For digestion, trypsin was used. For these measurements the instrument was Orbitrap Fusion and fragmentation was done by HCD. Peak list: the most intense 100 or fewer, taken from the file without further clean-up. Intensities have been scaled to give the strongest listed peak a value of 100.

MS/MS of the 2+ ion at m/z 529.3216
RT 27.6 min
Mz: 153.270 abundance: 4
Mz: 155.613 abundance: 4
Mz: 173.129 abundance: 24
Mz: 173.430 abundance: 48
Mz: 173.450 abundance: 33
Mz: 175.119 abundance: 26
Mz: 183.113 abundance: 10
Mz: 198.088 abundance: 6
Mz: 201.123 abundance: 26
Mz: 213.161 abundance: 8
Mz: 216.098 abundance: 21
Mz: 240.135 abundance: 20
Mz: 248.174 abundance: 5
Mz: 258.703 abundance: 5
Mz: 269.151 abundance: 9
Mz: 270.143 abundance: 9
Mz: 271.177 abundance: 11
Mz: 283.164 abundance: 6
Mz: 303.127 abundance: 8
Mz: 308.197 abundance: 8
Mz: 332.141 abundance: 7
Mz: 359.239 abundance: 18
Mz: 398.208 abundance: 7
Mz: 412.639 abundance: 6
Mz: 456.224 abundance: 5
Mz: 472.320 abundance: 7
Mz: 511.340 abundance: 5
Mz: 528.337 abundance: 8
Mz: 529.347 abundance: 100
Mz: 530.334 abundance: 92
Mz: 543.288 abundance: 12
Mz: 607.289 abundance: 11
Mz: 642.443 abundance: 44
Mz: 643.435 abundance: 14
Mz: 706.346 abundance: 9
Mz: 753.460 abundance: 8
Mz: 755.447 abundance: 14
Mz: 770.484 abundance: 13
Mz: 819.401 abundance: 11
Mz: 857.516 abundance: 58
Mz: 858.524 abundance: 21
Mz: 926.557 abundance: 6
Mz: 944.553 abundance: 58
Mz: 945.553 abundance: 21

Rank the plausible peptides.
- ISSQIGIAIR (very strong, 99%)

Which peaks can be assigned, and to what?
173.129 -> a(2) | 175.119 -> y(1) | 183.113 -> b(2)-H2O | 198.088 -> int SQ-H2O | 201.123 -> b(2) | 216.098 -> int SQ | 270.143 -> b(3)-H2O | 271.177 -> y(2)-NH3 | 303.127 -> int SSQ | 359.239 -> y(3) | 398.208 -> b(4)-H2O | 472.320 -> y(4) | 753.460 -> y(7)-NH3 | 770.484 -> y(7) | 857.516 -> y(8) | 858.524 -> y(8)+i | 944.553 -> y(9) | 945.553 -> y(9)+i